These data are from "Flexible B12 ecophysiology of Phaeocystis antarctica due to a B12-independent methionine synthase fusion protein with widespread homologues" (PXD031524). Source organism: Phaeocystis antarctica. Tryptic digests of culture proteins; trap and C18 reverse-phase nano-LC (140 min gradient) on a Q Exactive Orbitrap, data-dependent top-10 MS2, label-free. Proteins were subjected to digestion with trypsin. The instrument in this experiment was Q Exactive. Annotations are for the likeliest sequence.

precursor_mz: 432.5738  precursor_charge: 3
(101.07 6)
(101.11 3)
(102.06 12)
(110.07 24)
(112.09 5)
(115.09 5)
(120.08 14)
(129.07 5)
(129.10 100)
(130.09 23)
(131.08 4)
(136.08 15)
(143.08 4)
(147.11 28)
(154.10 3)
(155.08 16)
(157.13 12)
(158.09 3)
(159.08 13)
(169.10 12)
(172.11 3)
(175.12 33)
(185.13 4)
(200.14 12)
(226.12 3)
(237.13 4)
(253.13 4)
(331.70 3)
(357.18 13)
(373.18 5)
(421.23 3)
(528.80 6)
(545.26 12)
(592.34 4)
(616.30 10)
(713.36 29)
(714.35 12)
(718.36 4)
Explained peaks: y1+ +R at 175.12 | y5+ at 545.26 | y6+ +A at 616.30 | y7+ +P at 713.36 | y7++ at 357.18 | y8++ +K at 421.23 | y1-NH3+ at 158.09 | y3-H2O+ at 373.18 | b3-H2O+ at 253.13 | b7-H2O++ at 331.70 | a1+ at 101.07 | a2+ at 172.11 | PAG internal at 226.12 | imm(K) at 101.11 | imm(R-NH3) at 112.09
Assignment: QAALAKPAGPTDR (prob. 90%)
Calculated mass: 1294.6993 Da
Bond coverage: 5 of 12
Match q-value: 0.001
Measured neutral mass: 1294.700 Da
Residues whose order the peaks leave open: Q1-A5, G9-D12